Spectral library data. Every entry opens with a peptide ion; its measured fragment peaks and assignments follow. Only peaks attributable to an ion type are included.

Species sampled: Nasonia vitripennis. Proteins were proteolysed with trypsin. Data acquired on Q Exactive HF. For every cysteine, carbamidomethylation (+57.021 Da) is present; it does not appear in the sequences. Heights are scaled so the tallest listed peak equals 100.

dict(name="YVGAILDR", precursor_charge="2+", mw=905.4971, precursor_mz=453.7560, peaks={743.440: (4, "y7"), 644.373: (60, "y6"), 587.348: (4, "y5"), 516.314: (8, "y4"), 386.203: (4, "y3-NH3"), 320.160: (4, "b3"), 263.139: (11, "b2"), 242.150: (4, "int(GAI)"), 235.144: (73, "a2"), 228.135: (2, "int(VGA)"), 227.176: (4, "int(IL)"), 199.181: (12, "int(IL-CO)"), 175.119: (26, "y1"), 136.076: (100, "imm. Y"), 88.040: (3, "imm. D"), 86.097: (98, "imm. L/I"), 72.081: (38, "imm. V")})
Match probability: 0.99

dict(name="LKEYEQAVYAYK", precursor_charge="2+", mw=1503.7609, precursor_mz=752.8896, peaks={1263.590: (31, "y10"), 1245.572: (5, "y10-H2O"), 1195.597: (3, "b10"), 1134.543: (20, "y9"), 1124.562: (3, "b9"), 971.480: (13, "y8"), 961.494: (5, "b8"), 862.426: (4, "b7"), 842.438: (8, "y7"), 744.384: (5, "precursor-H2O++ M+1"), 743.880: (3, "precursor-H2O++"), 714.381: (8, "y6"), 697.358: (7, "y6-NH3"), 696.345: (17, "y11++"), 643.347: (8, "y5"), 598.294: (5, "b10++"), 544.276: (17, "y4"), 381.210: (10, "y3"), 371.231: (14, "b3"), 353.216: (4, "b3-H2O"), 310.177: (12, "y2"), 242.186: (20, "b2"), 147.113: (15, "y1"), 136.076: (24, "imm. Y"), 130.086: (6, "y1-NH3"), 129.102: (100, "y1-H2O")})
Match probability: 0.99

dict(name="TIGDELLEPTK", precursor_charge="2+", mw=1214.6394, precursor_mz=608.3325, peaks={1001.516: (46, "y9"), 944.489: (4, "y8"), 829.466: (4, "y7"), 700.431: (3, "y6"), 587.339: (5, "y5"), 498.224: (2, "b5-H2O"), 474.257: (5, "y4"), 456.246: (5, "y4-H2O"), 415.183: (3, "int(IGDE)"), 345.213: (25, "y3"), 302.099: (2, "int(GDE)"), 243.135: (3, "int(EL)"), 227.103: (2, "int(EP)"), 215.139: (17, "b2"), 199.107: (3, "int(PT)"), 197.129: (2, "b2-H2O"), 187.144: (100, "a2"), 171.113: (3, "int(IG)"), 147.113: (9, "y1"), 143.118: (4, "int(IG-CO)"), 130.087: (5, "y1-NH3"), 129.102: (25, "y1-H2O"), 102.056: (7, "imm. E"), 86.097: (36, "imm. L/I"), 84.081: (10, "imm. K-NH3"), 84.045: (5, "imm. E-H2O")})
Match probability: 0.90

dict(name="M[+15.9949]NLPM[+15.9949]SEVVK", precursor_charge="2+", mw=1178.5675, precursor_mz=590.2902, peaks={918.491: (9, "y8"), 805.411: (100, "y7"), 741.413: (59, "y7-CH4SO"), 708.354: (8, "y6"), 558.293: (7, "precursor-CH4SO++"), 403.211: (15, "y7++"), 375.168: (62, "b3"), 311.171: (22, "b3-CH4SO"), 262.085: (82, "b2"), 246.181: (9, "y2"), 245.058: (13, "b2-NH3"), 198.087: (15, "b2-CH4SO"), 147.113: (31, "y1"), 130.086: (12, "y1-NH3"), 129.102: (72, "y1-H2O"), 102.055: (15, "imm. E"), 86.097: (57, "imm. L/I"), 84.081: (33, "imm. K-NH3"), 84.045: (10, "imm. E-H2O")})
Match probability: 0.99

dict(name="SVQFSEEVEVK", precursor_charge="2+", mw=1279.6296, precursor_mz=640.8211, peaks={1094.535: (17, "y9"), 1077.512: (12, "y9-NH3"), 966.475: (42, "y8"), 819.407: (38, "y7"), 732.373: (13, "y6"), 603.329: (9, "y5"), 538.767: (33, "y9-H2O++"), 474.290: (11, "y4"), 375.226: (8, "y3"), 315.166: (25, "b3"), 246.181: (14, "y2"), 187.107: (37, "b2"), 159.113: (88, "a2"), 147.112: (65, "y1"), 130.086: (27, "y1-NH3"), 129.102: (100, "y1-H2O"), 120.081: (52, "imm. F"), 102.055: (12, "imm. E"), 101.071: (44, "imm. Q")})
Match probability: 0.99